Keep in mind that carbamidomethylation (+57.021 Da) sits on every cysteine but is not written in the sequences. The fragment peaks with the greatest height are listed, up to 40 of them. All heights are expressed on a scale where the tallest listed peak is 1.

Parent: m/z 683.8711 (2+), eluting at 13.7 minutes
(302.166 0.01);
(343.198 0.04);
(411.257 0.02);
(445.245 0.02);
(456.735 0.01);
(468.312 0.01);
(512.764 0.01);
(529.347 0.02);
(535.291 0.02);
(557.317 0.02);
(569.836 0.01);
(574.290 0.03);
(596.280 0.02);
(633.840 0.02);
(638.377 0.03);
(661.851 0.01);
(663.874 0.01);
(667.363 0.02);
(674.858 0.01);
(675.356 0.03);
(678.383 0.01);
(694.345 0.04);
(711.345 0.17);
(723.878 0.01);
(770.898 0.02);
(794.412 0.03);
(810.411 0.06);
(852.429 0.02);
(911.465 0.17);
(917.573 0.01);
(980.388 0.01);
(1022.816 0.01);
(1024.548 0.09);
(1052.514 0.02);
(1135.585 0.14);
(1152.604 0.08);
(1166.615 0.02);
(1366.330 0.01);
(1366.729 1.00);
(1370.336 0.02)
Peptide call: TLQITVHEQAAR
Reliability: confident, 99%
Other candidates: none
Modifications: none
Mass error: -6.4 ppm
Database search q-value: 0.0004
Source protein: Phenylacetyl-CoA ligase-like protein (PDIGIT_LOCUS2906, A0A9W4U7L1)
Precursor neutral mass: 1365.728 Da
Termini: one end was not made by the enzyme
Assigned peaks: 343.198 -> b3, 445.245 -> y4, 557.317 -> b5, 574.290 -> y5, 638.377 -> b6-H2O, 674.858 -> precursor-H2O(2+), 675.356 -> precursor-NH3(2+), 711.345 -> y6, 810.411 -> y7, 911.465 -> y8, 1024.548 -> y9, 1135.585 -> y10-NH3, 1152.604 -> y10, 1366.729 -> precursor

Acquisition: Derived from Periconia digitata. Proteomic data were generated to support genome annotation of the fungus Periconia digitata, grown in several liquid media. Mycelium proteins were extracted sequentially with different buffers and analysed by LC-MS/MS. Protease used: trypsin. The instrument in this experiment was timsTOF Pro.